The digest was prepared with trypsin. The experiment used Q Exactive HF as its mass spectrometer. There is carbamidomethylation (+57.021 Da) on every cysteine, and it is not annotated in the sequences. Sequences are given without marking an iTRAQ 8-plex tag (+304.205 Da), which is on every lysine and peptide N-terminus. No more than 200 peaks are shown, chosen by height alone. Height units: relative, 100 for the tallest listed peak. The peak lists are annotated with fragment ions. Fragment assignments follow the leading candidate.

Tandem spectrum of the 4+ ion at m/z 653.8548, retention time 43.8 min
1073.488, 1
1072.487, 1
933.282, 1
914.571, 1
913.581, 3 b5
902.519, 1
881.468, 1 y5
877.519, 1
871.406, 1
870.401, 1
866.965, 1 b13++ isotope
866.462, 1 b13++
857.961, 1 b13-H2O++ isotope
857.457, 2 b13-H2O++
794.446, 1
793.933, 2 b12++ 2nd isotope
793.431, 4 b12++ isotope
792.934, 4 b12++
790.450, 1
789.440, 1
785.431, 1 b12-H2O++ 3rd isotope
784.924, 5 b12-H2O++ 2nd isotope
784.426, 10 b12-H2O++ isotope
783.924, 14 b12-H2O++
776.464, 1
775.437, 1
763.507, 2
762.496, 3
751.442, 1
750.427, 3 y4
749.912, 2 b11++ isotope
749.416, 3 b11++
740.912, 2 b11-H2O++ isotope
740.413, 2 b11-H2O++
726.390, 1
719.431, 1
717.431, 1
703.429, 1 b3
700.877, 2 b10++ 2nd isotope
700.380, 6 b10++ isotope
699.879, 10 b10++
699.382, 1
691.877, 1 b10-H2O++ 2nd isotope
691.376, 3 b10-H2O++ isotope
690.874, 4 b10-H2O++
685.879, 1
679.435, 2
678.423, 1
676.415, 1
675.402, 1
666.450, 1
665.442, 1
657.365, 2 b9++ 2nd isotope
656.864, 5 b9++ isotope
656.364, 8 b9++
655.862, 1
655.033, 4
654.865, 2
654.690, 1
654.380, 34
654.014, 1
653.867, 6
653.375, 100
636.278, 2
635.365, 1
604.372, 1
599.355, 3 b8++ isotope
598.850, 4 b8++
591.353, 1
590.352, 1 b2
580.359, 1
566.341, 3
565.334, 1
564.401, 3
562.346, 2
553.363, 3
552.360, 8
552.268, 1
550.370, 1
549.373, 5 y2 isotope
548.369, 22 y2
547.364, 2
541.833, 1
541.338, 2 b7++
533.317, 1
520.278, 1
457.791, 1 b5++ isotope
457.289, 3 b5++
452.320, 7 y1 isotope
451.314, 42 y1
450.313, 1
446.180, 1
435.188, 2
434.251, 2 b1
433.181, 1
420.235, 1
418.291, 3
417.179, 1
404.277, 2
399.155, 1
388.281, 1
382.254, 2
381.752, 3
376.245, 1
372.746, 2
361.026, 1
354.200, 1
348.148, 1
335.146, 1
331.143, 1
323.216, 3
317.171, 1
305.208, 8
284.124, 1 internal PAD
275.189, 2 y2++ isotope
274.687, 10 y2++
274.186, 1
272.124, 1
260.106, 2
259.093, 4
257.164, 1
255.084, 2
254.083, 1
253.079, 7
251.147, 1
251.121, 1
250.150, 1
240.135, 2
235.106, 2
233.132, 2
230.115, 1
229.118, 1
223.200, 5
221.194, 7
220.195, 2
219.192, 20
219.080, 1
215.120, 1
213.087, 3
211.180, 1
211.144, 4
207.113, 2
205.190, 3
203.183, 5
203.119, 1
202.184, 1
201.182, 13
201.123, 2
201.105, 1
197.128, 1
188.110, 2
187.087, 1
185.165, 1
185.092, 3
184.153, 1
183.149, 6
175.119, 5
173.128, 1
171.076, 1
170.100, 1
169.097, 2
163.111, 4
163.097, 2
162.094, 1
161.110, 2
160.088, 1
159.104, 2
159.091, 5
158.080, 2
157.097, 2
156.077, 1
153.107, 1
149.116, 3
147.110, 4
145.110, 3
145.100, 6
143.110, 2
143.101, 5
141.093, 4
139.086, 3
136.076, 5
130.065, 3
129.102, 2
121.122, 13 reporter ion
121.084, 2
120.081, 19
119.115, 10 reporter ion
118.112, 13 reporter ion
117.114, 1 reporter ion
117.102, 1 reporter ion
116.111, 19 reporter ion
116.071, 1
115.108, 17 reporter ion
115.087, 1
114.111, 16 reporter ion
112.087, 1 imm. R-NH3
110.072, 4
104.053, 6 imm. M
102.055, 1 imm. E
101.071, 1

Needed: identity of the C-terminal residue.
Residue: lysine (K).

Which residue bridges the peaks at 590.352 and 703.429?
The interval measures 113.077 and matches leucine or isoleucine (L/I), residue mass 113.084.

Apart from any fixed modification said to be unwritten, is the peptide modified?
No, nothing to report.

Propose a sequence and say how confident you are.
{"ERLPLPADDSVSFMSDPK": "99%"}

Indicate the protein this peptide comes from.
Glutathione peroxidase (Q1X7L7), residues 72 to 89; it is shared, with other genes numbering 1.

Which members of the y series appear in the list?
y1, y2, y4 and y5.